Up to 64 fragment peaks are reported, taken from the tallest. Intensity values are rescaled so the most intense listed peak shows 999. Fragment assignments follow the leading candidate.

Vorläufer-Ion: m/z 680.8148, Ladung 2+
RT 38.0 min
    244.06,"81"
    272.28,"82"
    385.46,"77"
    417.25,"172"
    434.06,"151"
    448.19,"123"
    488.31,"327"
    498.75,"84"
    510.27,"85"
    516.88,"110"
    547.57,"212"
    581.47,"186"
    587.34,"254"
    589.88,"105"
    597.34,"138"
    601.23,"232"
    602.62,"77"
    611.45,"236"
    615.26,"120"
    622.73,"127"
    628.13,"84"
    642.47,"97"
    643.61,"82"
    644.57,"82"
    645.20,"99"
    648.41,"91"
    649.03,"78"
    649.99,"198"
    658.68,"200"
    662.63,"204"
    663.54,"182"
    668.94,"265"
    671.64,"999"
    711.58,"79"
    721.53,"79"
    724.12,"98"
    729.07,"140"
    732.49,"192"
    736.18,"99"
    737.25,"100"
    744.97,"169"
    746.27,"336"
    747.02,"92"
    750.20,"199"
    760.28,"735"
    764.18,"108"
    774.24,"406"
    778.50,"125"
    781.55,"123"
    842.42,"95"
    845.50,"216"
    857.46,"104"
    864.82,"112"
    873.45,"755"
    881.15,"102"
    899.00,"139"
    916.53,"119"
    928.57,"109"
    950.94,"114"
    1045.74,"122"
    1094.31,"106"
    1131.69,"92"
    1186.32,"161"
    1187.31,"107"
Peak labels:
448.19: y3+
611.45: y4+
774.24: y5+
873.45: y6+
417.25: b4+
488.31: b5+
587.34: b6+
671.64: p-H2O++
Hits:
  AEDTAVYYC(+57.02)VR(+14.02), probability 0.60
Measured neutral mass: 1359.615 Da

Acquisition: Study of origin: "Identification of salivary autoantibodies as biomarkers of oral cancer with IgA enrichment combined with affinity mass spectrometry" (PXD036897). The sample is from Homo sapiens. Recorded for this sample: run type: fraction series; strain: OECM-1 and SCC4 cell lysate (mixed); material: antigens immunoprecipitated with salivary IgA; treatment: pull-down with pooled salivary IgA (peptide M beads); extract: SDS-PAGE in-gel tryptic digest; fraction: gel slice 05. Protease: trypsin. Data were collected with CID fragmentation on LTQ Orbitrap XL. Fragments were measured at unit resolution, so match them within 0.5 m/z.